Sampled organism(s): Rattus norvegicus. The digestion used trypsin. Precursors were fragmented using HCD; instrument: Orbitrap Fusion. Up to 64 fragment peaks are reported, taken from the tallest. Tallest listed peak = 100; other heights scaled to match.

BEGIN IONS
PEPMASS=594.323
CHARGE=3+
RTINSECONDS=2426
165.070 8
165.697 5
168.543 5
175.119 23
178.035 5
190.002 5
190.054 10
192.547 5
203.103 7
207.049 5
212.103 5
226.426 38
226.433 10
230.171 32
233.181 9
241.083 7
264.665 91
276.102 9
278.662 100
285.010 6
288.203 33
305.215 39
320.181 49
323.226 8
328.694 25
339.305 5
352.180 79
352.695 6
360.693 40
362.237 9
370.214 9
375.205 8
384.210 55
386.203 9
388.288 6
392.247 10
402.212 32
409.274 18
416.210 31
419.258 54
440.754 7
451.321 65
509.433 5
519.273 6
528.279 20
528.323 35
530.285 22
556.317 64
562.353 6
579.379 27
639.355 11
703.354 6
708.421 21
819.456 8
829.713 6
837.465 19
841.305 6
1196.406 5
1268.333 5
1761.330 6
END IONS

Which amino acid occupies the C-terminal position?
Lysine [K].

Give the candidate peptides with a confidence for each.
  [+304.2071]-GGHM[+15.9949]QLEEQK[+304.2071], very strong

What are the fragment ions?
- 278.662: b3 2+
- 352.180: b4 2+
- 451.321: y1
- 556.317: b3
- 419.258: b2
- 305.215: intact tag
- 528.323: a3
- 416.210: b5 2+
- 579.379: y2
- 708.421: y3
- 837.465: y4
- 639.355: b4-CH4SO
- 362.237: b1
- 276.102: int(M[+15.9949]Q)
- 819.456: y4-H2O
- 703.354: b4
- 562.353: y2-NH3

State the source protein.
Ras and Rab interactor 1 (Rin1, P97680), residues 756 to 765.